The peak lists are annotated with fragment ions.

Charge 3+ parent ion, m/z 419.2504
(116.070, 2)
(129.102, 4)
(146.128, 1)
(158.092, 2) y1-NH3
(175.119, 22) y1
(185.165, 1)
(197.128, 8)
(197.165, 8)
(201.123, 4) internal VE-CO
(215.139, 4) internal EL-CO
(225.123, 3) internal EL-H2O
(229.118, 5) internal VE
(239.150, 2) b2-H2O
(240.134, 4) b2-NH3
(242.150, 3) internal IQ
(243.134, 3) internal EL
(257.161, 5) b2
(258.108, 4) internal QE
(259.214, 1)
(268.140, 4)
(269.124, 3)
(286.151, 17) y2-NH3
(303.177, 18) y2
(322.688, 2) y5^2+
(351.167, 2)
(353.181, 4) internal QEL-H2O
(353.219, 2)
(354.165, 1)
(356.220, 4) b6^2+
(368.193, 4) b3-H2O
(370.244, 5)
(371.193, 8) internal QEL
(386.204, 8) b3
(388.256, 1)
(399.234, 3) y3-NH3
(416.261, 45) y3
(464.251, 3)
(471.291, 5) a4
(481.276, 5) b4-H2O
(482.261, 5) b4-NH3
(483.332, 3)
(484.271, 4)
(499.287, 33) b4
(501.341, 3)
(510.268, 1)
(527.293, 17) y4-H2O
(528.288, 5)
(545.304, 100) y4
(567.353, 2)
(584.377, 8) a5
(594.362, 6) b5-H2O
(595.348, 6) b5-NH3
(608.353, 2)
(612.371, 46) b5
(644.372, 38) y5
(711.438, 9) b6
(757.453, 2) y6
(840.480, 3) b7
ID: KQELLVEIQR (prob. 99%)
Elemental formula: C55H98N16O17
Precursor mass error: -0.2 ppm
Matched intensity: 87%
Neutral mass: 1254.729 Da

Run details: Taxon: Homo sapiens. Proteins were digested with trypsin. Fragmentation was carried out by HCD.